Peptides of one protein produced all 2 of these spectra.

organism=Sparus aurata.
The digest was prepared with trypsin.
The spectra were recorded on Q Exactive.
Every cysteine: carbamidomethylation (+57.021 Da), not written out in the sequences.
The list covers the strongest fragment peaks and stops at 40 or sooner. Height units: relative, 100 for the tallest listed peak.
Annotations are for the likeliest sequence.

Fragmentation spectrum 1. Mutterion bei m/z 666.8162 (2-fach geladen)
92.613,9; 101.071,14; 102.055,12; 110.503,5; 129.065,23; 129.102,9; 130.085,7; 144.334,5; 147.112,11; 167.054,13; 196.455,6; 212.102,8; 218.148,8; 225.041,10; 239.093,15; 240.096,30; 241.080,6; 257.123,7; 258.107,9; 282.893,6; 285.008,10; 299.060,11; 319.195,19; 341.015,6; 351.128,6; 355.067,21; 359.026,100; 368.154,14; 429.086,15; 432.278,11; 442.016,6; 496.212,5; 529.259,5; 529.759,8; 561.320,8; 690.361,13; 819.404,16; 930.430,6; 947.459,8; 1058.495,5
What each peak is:
- y_1, 147.112
- y_2, 218.148
- y_3, 319.195
- y_4, 432.278
- y_5, 561.320
- y_6, 690.361
- y_7, 819.404
- y_8, 947.459
- b_2, 258.107
- y_1-H2O, 129.102
- y_1-NH3, 130.085
- y_8-NH3, 930.430
- y_9-NH3, 1058.495
- y_9-H2O^2+, 529.259
- b_2-H2O, 240.096
- b_2-NH3, 241.080
- b_3-H2O, 368.154
- b_4-H2O, 496.212
- a_1, 102.055
- imm(Q), 101.071
Peptide call: EQQQEEEITAK
ID confidence: 99%

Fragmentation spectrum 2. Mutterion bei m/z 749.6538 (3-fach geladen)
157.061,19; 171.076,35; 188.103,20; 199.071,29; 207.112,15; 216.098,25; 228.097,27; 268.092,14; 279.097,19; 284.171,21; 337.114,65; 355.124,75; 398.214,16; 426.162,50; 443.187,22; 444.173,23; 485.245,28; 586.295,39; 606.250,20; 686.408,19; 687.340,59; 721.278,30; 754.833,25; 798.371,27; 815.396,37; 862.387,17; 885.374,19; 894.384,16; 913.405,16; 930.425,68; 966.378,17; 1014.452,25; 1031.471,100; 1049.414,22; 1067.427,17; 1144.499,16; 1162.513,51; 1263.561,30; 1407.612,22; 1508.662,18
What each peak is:
- y_2, 284.171
- y_3, 398.214
- y_4, 485.245
- y_5, 586.295
- y_6, 687.340
- y_7, 815.396
- y_8, 930.425
- y_9, 1031.471
- y_10, 1162.513
- y_11, 1263.561
- y_13, 1407.612
- y_14, 1508.662
- y_14^2+, 754.833
- b_2, 216.098
- y_7-NH3, 798.371
- y_8-NH3, 913.405
- y_9-NH3, 1014.452
- y_10-H2O, 1144.499
- b_2-NH3, 199.071
- b_5-H2O, 443.187
- b_5-NH3, 444.173
- b_6-H2O, 606.250
- b_7-H2O, 721.278
- b_10-H2O, 966.378
- b_11-H2O, 1067.427
- a_2, 188.103
- YD internal, 279.097
Peptide call: QSSSAYDTGSTMTDQTTSNHK
ID confidence: 99%

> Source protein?
Family with sequence similarity 83 member Hb (fam83hb, A0A671UF93).

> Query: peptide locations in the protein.
EQQQEEEITAK (789-799), QSSSAYDTGSTMTDQTTSNHK (1071-1091).

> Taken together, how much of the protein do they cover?
32 of 1202 amino acid residues (3%).